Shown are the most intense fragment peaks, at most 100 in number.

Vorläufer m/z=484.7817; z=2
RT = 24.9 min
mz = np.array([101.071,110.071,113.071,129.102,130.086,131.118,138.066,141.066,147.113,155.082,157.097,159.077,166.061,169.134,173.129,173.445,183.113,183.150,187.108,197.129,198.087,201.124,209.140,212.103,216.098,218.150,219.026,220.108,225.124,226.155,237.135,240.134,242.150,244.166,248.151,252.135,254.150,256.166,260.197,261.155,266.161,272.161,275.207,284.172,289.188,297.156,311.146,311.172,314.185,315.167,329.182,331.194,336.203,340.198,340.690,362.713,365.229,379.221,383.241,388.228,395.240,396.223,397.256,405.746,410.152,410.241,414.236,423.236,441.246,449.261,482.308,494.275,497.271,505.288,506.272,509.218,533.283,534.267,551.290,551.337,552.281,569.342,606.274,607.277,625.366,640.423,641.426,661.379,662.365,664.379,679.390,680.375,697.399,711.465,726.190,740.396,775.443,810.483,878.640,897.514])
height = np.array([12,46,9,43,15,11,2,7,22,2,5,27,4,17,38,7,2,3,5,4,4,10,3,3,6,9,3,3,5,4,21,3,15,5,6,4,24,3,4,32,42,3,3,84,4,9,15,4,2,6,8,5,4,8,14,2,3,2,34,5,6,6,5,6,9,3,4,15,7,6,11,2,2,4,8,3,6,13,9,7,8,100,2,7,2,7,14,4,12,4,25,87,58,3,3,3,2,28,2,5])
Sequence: ASLQSVVHK, probability 0.99
Modified residues: none; Monoisotopic mass: 967.5451 Da; Error: +3.9 ppm; Backbone bonds with an ion: 8 of 8; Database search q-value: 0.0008; Protein's organism: Homo sapiens; Neutral mass: 967.549 Da
Explained peaks:
101.071 → Imm-Q
110.071 → Imm-H
129.102 → y1-H2O
130.086 → y1-NH3
141.066 → b2-H2O
147.113 → y1
159.077 → b2
173.129 → internal SL-CO
183.113 → internal SL-H2O
187.108 → internal SV
198.087 → internal QS-H2O
201.124 → internal SL
209.140 → internal VH-CO
216.098 → internal QS
237.135 → internal VH
242.150 → internal LQ
244.166 → a3
254.150 → b3-H2O
266.161 → y2-H2O
272.161 → b3
284.172 → y2
297.156 → internal QSV-H2O
311.172 → internal SLQ-H2O
315.167 → internal QSV
329.182 → internal SLQ
336.203 → internal VVH
340.198 → y6-H2O^2+
340.690 → y6-NH3^2+
365.229 → y3-H2O
383.241 → y3
405.746 → y7^2+
414.236 → internal QSVV
423.236 → internal SVVH
449.261 → y8^2+
482.308 → y4
569.342 → y5
679.390 → y6-H2O
680.375 → y6-NH3
697.399 → y6
810.483 → y7
897.514 → y8

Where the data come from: Sample species: Homo sapiens. Protease treatment was omitted before the peptides were measured. Spectrometer: Orbitrap Fusion.